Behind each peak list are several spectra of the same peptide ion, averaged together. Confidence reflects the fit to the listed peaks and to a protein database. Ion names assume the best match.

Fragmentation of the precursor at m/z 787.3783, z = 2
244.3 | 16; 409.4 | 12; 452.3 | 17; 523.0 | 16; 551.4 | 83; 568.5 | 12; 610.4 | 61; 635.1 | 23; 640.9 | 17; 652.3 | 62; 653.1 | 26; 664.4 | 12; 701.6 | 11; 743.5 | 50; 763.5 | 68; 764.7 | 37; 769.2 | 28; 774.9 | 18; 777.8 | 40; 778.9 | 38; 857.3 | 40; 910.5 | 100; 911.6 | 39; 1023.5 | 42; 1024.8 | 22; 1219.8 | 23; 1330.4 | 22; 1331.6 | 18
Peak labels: 244.3: y2 +PK; 652.3: y6; 910.5: y8 +EE; 1023.5: y9 +I; 1219.8: y11 +PV; 610.4: y11(2+); 452.3: b4; 551.4: b5 +V; 664.4: b6 +I; 911.6: y8 13C
Possible sequences:
- Q[Gln->pyro-Glu]NEPVIEEPSSHPK	strong
Mods: cyclisation to pyroglutamate on Q1 | Chemical formula: C68H104N18O25 | Calculated mass: 1572.7420 Da | Explained intensity: 48% | Species: Schizosaccharomyces pombe

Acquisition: Sample organism: Schizosaccharomyces pombe. Fragmentation | CID. Fragments were measured at unit resolution, so match them within 0.5 m/z.